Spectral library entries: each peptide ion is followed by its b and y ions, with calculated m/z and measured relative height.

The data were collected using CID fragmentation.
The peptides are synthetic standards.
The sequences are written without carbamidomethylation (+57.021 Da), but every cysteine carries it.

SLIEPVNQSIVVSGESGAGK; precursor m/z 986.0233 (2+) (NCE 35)
314.207	2 "b3"
332.193	2 "y4"
419.225	6 "y5"
443.250	11 "b4"
502.275	1 "y11^2+"
540.303	1 "b5"
548.267	3 "y6"
605.289	22 "y7"
639.371	9 "b6"
666.841	2 "y14^2+"
692.321	52 "y8"
716.376	1 "y15^2+"
753.414	4 "b7"
764.902	96 "y16^2+"
791.389	55 "y9"
829.423	37 "y17^2+"
881.473	14 "b8"
885.965	18 "y18^2+"
890.458	64 "y10"
942.507	1 "y19^2+"
968.505	9 "b9"
1003.542	16 "y11"
1081.589	19 "b10"
1090.574	35 "y12"
1180.657	22 "b11"
1218.632	14 "y13"
1279.726	22 "b12"
1332.675	32 "y14"
1366.758	11 "b13"
1423.779	2 "b14"
1431.744	4 "y15"
1528.797	100 "y16"
1552.822	5 "b15"
1639.854	5 "b16"
1657.839	12 "y17"
1696.875	1 "b17"
1767.912	6 "b18"
1770.923	1 "y18"
1824.934	2 "b19"

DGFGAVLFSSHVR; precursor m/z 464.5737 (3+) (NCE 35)
173.056	4 "b2"
175.119	1 "y1"
206.127	1 "y3^2+"
249.643	1 "y4^2+"
274.187	10 "y2"
293.159	3 "y5^2+"
320.124	12 "b3"
366.693	10 "y6^2+"
377.146	3 "b4"
411.246	2 "y3"
423.235	22 "y7^2+"
448.183	7 "b5"
472.769	27 "y8^2+"
498.278	1 "y4"
508.288	19 "y9^2+"
536.799	100 "y10^2+"
547.251	4 "b6"
585.310	2 "y5"
609.301	1 "b12^2+"
610.333	27 "y11^2+"
638.844	2 "y12^2+"
660.335	1 "b7"
732.379	3 "y6"
807.404	1 "b8"
845.463	1 "y7"
894.436	1 "b9"
981.468	1 "b10"

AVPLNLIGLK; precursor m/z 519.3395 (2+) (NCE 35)
147.113	1 "y1"
171.113	1 "b2"
260.197	1 "y2"
268.166	1 "b3"
317.218	1 "y3"
381.250	1 "b4"
430.302	1 "y4"
434.287	100 "y8^2+"
495.293	1 "b5"
543.386	1 "y5"
608.377	1 "b6"
657.429	1 "y6"
721.461	1 "b7"
770.513	1 "y7"
778.482	1 "b8"
867.566	9 "y8"
891.566	1 "b9"

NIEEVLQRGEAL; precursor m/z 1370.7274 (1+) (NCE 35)
486.219	13 "b4"
545.304	12 "y5"
585.288	12 "b5"
673.363	3 "y6"
698.372	5 "b6"
786.447	7 "y7"
826.430	5 "b7"
885.515	100 "y8"
982.532	52 "b8"
1014.558	97 "y9"
1039.553	6 "b9"
1168.596	93 "b10"
1239.633	36 "b11"
1256.684	10 "y11"

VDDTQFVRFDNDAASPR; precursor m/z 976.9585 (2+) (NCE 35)
272.172	1 "y2"
330.130	1 "b3"
359.204	1 "y3"
423.191	1 "y8^2+"
430.241	1 "y4"
431.177	1 "b4"
501.278	45 "y5"
559.236	1 "b5"
574.776	1 "y10^2+"
612.288	1 "b10^2+"
616.305	2 "y6"
624.310	1 "y11^2+"
669.310	1 "b11^2+"
697.844	2 "y12^2+"
706.304	1 "b6"
726.823	1 "b12^2+"
730.348	30 "y7"
761.873	2 "y13^2+"
762.342	2 "b13^2+"
797.860	1 "b14^2+"
805.373	1 "b7"
812.397	69 "y14^2+"
841.376	1 "b15^2+"
845.375	4 "y8"
869.911	100 "y15^2+"
927.424	1 "y16^2+"
961.474	2 "b8"
992.443	7 "y9"
1108.542	1 "b9"
1148.544	1 "y10"
1223.569	29 "b10"
1247.613	1 "y11"
1337.612	1 "b11"
1394.681	1 "y12"
1452.639	41 "b12"
1522.740	1 "y13"
1523.676	1 "b13"
1594.713	3 "b14"
1623.787	1 "y14"
1681.745	3 "b15"
1778.798	1 "b16"

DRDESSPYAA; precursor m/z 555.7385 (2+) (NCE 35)
161.092	1 "y2"
272.135	1 "b2"
302.122	1 "b5^2+"
324.155	1 "y3"
387.162	1 "b3"
394.164	1 "b7^2+"
421.208	13 "y4"
475.696	6 "b8^2+"
508.240	2 "y5"
511.215	100 "b9^2+"
516.205	1 "b4"
595.272	1 "y6"
603.237	2 "b5"
690.269	16 "b6"
724.315	1 "y7"
787.322	1 "b7"
839.342	1 "y8"
950.385	11 "b8"
995.443	1 "y9"
1021.422	1 "b9"

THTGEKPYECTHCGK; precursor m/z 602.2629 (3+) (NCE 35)
199.095	1 "b4^2+"
204.134	1 "y2"
239.114	26 "b2"
251.116	1 "y4^2+"
301.639	1 "y5^2+"
327.664	1 "b6^2+"
340.162	5 "b3"
364.165	6 "y3"
381.655	1 "y6^2+"
397.183	1 "b4"
446.176	1 "y7^2+"
457.722	1 "b8^2+"
501.224	3 "y4"
522.243	1 "b9^2+"
526.226	2 "b5"
576.234	16 "y9^2+"
602.259	1 "b10^2+"
602.271	1 "y5"
640.282	5 "y10^2+"
652.782	1 "b11^2+"
654.321	1 "b6"
704.803	1 "y11^2+"
721.312	3 "b12^2+"
733.314	42 "y12^2+"
751.373	1 "b7"
762.302	5 "y6"
783.837	100 "y13^2+"
801.327	1 "b13^2+"
829.838	3 "b14^2+"
852.367	1 "y14^2+"
891.345	2 "y7"
914.437	1 "b8"
1043.479	1 "b9"
1054.408	1 "y8"
1151.461	5 "y9"
1203.510	1 "b10"
1279.556	1 "y10"
1304.558	1 "b11"

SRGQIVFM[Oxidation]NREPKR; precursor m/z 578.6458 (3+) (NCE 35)
175.119	27 "y1"
200.637	1 "y3^2+"
215.114	1 "b4^2+"
244.140	6 "b2"
265.158	2 "y4^2+"
271.656	2 "b5^2+"
301.162	2 "b3"
303.214	1 "y2"
321.190	1 "b6^2+"
343.209	5 "y5^2+"
400.230	49 "y6^2+"
400.267	49 "y3"
429.220	4 "b4"
473.748	3 "y7^2+"
525.263	14 "b9^2+"
529.309	17 "y4"
542.305	16 "b5"
547.282	35 "y8^2+"
596.816	5 "y9^2+"
603.314	6 "b10^2+"
641.373	14 "b6"
653.358	19 "y10^2+"
667.835	38 "b11^2+"
685.410	6 "y5"
716.362	3 "b12^2+"
717.388	5 "y11^2+"
745.898	36 "y12^2+"
780.409	100 "b13^2+"
788.441	8 "b7"
799.453	2 "y6"
935.477	2 "b8"
946.489	1 "y7"
1049.520	1 "b9"
1093.557	1 "y8"
1205.621	1 "b10"

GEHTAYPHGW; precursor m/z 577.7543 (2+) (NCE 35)
187.071	1 "b2"
205.097	5 "y1"
262.119	13 "y2"
324.130	11 "b3"
330.143	1 "b6^2+"
330.150	1 "y5^2+"
365.669	1 "y6^2+"
378.669	2 "b7^2+"
399.178	12 "y3"
416.193	1 "y7^2+"
425.178	16 "b4"
447.199	50 "b8^2+"
475.709	100 "b9^2+"
484.722	83 "y8^2+"
496.215	44 "b5"
496.230	44 "y4"
549.244	1 "y9^2+"
659.278	51 "b6"
659.294	51 "y5"
730.331	24 "y6"
756.331	5 "b7"
831.378	28 "y7"
893.390	16 "b8"
950.411	6 "b9"
968.437	3 "y8"